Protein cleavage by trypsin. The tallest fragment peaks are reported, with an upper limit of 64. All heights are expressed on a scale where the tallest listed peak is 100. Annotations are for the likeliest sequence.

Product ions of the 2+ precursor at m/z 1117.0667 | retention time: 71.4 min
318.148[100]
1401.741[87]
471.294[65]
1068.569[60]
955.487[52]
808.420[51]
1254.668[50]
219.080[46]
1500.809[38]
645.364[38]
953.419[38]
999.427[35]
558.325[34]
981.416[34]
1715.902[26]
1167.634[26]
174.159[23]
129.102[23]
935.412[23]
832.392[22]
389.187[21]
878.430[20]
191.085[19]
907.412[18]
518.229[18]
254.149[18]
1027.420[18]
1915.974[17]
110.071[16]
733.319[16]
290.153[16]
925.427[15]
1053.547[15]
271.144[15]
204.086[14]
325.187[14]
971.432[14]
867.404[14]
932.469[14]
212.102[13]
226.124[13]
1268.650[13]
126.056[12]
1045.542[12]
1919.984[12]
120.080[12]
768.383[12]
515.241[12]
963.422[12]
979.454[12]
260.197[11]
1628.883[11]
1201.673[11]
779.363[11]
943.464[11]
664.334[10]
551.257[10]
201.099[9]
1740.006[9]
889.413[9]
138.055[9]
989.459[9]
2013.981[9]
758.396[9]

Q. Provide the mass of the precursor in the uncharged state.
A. The m/z less the proton mass (1.00728), all multiplied by 2, is 2232.119 Da.

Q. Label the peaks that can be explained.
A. y_2 +LK 260.197 | y_4 +PN 471.294 | y_5 +S 558.325 | y_6 +S 645.364 | y_7 +Y 808.420 | y_8 +F 955.487 | y_9 +L 1068.569 | y_10 +V 1167.634 | y_11 +S 1254.668 | y_12 +F 1401.741 | y_13 +V 1500.809 | y_14 +Q 1628.883 | y_15 +S 1715.902 | y_17 +AE 1915.974 | b_2 +M(ox)A 219.080 | b_3 +V 318.148 | b_4 +A 389.187 | b_5 +E 518.229 | b_7 +SQ 733.319 | b_8 +V 832.392 | b_9 +F 979.454 | y_1-H2O 129.102 | b_3-CH4SO 254.149 | b_4-CH4SO 325.187 | a_2 191.085 | a_3 290.153 | int(PN) 212.102 | imm. F 120.080

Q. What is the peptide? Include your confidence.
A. M(ox)AVAESQVFSVLFYSSPNLK
Confidence: high, 99%

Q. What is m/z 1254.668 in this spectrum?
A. It is y_11 at m/z 1254.668: the last 11 residues (SVLFYSSPNLK), charge 1+.

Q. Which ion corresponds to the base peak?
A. That peak, m/z 318.148, is b_3: the first 3 residues (MAV), charge 1+.

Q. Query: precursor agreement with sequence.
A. With a calculated m/z of 1117.0641, the error comes to +2.3 ppm.